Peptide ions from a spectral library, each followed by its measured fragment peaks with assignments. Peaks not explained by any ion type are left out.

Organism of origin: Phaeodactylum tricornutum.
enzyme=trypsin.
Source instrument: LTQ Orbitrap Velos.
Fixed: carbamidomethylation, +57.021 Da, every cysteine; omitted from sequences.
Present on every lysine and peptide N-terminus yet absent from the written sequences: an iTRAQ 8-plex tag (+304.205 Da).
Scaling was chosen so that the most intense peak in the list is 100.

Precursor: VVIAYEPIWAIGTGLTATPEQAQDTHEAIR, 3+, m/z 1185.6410
159.092,68 (imm. W);175.119,9 (y(1));305.211,8 (intact tag);404.279,25 (b(1));
468.260,15 (int. PIWA);503.347,21 (b(2));616.431,27 (b(3));625.346,9 (y(5));
687.470,26 (b(4));697.839,23 (y(12)^2+);726.390,20 (y(6));850.526,24 (b(5));
969.478,9 (y(8));979.573,100 (b(6));1040.512,10 (y(9));1168.570,9 (y(10));
1189.712,77 (b(8));1375.788,12 (b(9));1394.667,86 (y(12));1446.835,22 (b(10));
1495.714,26 (y(13));1559.918,10 (b(11));1566.756,18 (y(14));1667.804,23 (y(15));
1995.977,8 (y(19))
Confidence: highly likely